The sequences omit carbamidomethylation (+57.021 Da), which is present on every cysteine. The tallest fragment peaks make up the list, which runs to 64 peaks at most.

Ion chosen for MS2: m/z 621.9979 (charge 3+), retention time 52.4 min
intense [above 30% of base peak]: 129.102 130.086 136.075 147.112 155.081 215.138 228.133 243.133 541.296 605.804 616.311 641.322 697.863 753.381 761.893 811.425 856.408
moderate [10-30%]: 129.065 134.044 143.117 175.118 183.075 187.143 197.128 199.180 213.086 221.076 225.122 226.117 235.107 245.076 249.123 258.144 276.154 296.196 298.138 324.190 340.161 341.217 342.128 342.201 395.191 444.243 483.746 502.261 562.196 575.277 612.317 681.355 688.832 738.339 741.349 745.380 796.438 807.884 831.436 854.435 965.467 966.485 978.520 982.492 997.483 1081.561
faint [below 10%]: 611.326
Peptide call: ELVQIAGRPTEEPPAEK [almost certain, 99%]
PTMs: none; Molecular formula: C81H134N22O28; Monoisotopic mass: 1862.9738 Da; Share of listed intensity explained: 54%; Protein match: Protein phosphatase 1G (PPM1G, A0A671YMP4); Residues: 110-126
Fragment ions: 129.065 -> internal AG, 129.102 -> y1-18, 130.086 -> y1-17, 147.112 -> y1, 215.138 -> a2, 225.122 -> b2-18, 228.133 -> internal VQ, 243.133 -> b2, 258.144 -> y2-18, 276.154 -> y2, 298.138 -> internal PAE, 324.190 -> b3-18, 341.217 -> internal LVQ, 342.201 -> b3, 395.191 -> internal EPPA, 444.243 -> y4, 541.296 -> y5, 605.804 -> y11^2, 641.322 -> y12^2, 697.863 -> y13^2, 753.381 -> y14-17^2, 761.893 -> y14^2, 811.425 -> y15^2, 997.483 -> y9

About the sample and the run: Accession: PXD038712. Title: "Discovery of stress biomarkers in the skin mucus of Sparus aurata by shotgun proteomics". Organism: Sparus aurata. Sample conditions: material: skin mucus; treatment: hypoxia. The enzyme used for digestion was trypsin. For these measurements the instrument was Q Exactive.